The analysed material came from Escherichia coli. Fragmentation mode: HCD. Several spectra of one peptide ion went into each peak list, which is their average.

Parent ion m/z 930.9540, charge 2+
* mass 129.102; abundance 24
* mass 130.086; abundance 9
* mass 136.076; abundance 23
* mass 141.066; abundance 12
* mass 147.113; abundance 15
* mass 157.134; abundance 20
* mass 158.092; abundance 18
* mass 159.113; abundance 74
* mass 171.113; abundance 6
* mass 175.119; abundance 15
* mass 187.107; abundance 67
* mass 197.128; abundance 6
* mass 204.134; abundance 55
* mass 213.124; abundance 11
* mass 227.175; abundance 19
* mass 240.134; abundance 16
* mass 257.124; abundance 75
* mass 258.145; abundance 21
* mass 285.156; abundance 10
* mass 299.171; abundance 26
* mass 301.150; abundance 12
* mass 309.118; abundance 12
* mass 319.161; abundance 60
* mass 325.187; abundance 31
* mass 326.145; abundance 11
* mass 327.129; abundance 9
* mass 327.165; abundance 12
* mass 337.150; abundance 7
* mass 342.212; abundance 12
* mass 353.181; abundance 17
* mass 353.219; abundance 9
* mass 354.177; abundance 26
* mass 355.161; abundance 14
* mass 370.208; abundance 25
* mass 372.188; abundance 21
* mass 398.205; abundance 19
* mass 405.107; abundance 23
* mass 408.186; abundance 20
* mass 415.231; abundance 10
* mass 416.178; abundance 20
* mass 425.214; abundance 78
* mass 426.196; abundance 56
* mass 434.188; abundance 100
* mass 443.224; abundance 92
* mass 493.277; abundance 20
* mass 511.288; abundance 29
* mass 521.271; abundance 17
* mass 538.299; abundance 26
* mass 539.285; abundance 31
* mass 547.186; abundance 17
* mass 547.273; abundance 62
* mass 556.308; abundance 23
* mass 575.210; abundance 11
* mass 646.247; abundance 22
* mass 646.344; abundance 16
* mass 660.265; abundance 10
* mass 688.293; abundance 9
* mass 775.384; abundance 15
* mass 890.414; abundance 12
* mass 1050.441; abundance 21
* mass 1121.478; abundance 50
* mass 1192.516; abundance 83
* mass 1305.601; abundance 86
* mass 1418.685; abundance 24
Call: SVANAIIAAC[+57.0215]DEVLN[+0.9840]N[+0.9840]GK - 99%
PTMs: carbamidomethylation on C10, deamidation on N15 and deamidation on N16; Bonds covered: 16 of 17; Protein match: Aspartate ammonia-lyase (aspA, P0AC38); Organism: Escherichia coli
Peak labels: 129.102 is y1-H2O | 130.086 is y1-NH3 | 147.113 is y1 | 159.113 is a2 | 171.113 is int(VA) | 187.107 is b2 | 204.134 is y2 | 227.175 is int(II) | 240.134 is b3-H2O | 257.124 is int(ANA) | 258.145 is b3 | 285.156 is int(VAN) | 299.171 is int(NAI) | 301.150 is y3-H2O | 319.161 is y3 | 354.177 is b4-H2O | 355.161 is b4-NH3 | 370.208 is int(ANAI) | 372.188 is b4 | 405.107 is int(C[+57.0215]DE) | 415.231 is a5 | 416.178 is y4-H2O | 425.214 is b5-H2O | 426.196 is b5-NH3 | 434.188 is y4 | 443.224 is b5 | 538.299 is b6-H2O | 539.285 is b6-NH3 | 547.273 is y5 | 556.308 is b6 | 646.344 is y6 | 775.384 is y7 | 890.414 is y8 | 1050.441 is y9 | 1121.478 is y10 | 1192.516 is y11 | 1305.601 is y12 | 1418.685 is y13